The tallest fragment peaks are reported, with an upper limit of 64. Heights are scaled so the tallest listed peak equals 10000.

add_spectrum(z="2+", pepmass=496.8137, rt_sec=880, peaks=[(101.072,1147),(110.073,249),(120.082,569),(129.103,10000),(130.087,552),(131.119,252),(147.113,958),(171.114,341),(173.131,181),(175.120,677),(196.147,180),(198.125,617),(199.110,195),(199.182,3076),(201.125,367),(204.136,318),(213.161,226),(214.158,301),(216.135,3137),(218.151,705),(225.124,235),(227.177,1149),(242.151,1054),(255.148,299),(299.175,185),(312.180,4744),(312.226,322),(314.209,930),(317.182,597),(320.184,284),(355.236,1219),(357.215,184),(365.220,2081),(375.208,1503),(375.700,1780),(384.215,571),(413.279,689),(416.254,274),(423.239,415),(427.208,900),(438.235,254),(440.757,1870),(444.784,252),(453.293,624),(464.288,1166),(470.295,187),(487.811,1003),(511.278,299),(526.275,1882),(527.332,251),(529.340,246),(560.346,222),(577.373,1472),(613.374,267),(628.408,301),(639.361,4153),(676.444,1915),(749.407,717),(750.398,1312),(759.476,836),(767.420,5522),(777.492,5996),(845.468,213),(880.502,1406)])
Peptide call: SKTVLVFAK
Reliability: 99%
Mods: none
Formula: C47H81N11O12
Mass error: +6.3 ppm
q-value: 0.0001
Peak assignments:
y1-H2O 129.103
y7 777.492
b2 216.135
y3 365.220
y6 676.444
y5 577.373
y4 464.288
prec-H2O++ 487.811
y1 147.113
int(TVL) 314.209
y7-H2O 759.476
y2 218.151
int(TVLV) 413.279
y8++ 453.293
b2-H2O 198.125
b3 317.182
imm. F 120.082
y1-NH3 130.087
y2-NH3 201.125
b6 628.408
b4 416.254
y8-NH3++ 444.784
b5 529.340
y5-NH3 560.346
b2-NH3 199.110
b3-H2O 299.175

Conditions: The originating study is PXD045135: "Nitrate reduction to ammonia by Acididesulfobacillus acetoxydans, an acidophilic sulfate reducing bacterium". Organism: Acididesulfobacillus acetoxydans. Conditions of this sample: strain: DSM 29876; material: cells; medium: anoxic basal medium with glycerol and yeast extract; time: mid-exponential phase; treatment: sulfate as electron acceptor (20 mM sulfate). Protein digestion was performed with trypsin. Which instrument and fragmentation? Orbitrap Exploris 480 and HCD.